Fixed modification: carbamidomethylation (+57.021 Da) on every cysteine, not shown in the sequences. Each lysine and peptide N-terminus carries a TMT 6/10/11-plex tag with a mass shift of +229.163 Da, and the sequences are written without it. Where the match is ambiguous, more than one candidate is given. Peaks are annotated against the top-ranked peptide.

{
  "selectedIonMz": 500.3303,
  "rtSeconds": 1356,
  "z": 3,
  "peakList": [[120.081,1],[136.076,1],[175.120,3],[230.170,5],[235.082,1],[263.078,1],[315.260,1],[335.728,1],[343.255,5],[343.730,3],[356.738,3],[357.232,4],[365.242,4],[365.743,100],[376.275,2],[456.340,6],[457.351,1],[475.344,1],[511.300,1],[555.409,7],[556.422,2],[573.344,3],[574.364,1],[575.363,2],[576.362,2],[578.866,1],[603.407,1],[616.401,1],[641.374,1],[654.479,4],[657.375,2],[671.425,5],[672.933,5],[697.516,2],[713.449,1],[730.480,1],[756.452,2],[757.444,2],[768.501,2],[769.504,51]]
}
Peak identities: y1 +R at 175.120; y4 +PTK at 730.480; y4^2 at 365.743; y8^2 at 578.866; b1 +L at 343.255; b2 +L at 456.340; b3 +V at 555.409; b4 +V at 654.479; b5 +D at 769.504; y3-NH3 at 616.401; y4-NH3 at 713.449; y4-H2O^2 at 356.738; y4-NH3^2 at 357.232; a1 at 315.260; whole tag at 230.170
Sequence: LLVVDPTKR
Est. probability: 99%
Modifications: only the fixed ones | Chemical formula: C63[13C]8H125N15[15N]2O17 | Monoisotopic mass: 1497.9648 Da | Matched intensity: 79% | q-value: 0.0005 | Protein: Gliding motility related CaM kinase (CHLRE_16g665364v5, Q6V8K6) | Position in protein: 430-438 | Neutral mass: 1497.969 Da | Residues whose order the peaks leave open: P6-K8

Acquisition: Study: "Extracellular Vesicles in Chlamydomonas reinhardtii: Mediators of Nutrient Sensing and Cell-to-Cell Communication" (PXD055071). The origin of the sample is Chlamydomonas reinhardtii. Sample conditions: material: extracellular vesicles from culture medium. Enzyme used for proteolysis: trypsin. The spectra come from Orbitrap Fusion, and fragmentation was by HCD.